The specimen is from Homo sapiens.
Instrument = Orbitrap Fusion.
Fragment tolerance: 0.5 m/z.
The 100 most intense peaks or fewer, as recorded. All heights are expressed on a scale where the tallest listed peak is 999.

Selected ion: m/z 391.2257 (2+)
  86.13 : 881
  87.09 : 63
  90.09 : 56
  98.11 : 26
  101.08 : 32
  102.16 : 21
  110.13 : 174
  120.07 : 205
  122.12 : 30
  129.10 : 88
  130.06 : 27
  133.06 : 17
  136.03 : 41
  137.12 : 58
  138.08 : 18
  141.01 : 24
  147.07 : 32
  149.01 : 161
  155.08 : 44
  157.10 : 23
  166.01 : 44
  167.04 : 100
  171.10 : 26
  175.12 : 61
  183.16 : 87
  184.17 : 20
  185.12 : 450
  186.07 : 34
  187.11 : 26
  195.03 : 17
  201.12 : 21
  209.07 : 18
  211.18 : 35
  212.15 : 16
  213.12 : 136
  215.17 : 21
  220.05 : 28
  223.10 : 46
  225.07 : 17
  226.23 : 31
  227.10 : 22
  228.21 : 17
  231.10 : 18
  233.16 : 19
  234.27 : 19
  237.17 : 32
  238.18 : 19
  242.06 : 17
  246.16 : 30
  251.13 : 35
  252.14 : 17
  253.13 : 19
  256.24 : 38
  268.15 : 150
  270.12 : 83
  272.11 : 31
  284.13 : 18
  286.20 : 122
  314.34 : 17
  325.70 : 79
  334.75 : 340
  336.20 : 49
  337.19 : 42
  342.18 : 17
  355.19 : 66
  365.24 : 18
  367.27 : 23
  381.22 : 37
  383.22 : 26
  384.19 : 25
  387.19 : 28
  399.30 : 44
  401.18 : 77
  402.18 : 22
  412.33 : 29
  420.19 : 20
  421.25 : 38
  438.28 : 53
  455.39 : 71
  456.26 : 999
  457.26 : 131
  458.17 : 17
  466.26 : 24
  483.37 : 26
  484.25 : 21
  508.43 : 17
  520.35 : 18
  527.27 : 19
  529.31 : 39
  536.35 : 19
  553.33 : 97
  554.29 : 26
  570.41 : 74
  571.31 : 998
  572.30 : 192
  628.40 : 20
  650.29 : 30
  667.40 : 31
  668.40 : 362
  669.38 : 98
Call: LPDGLTR[Label:13C(6)15N(4)]
Assignment confidence: 0.95
Modified residues: a heavy SILAC label on R7 | Elemental formula: C27[13C]6H58N6[15N]4O11 | Error: -0.1 ppm | Intensity explained: 52% | Neutral mass: 780.437 Da
Fragment annotation: 185.12: y1, 286.20: y2, 399.30: y3, 456.26: y4, 571.31: y5, 668.40: y6, 334.75: y6++, 211.18: b2, 383.22: b4, 167.04: y1-H2O, 268.15: y2-H2O, 381.22: y3-H2O, 438.28: y4-H2O, 553.33: y5-H2O, 183.16: a2, 457.26: y4 isotope, 572.30: y5 isotope, 669.38: y6 isotope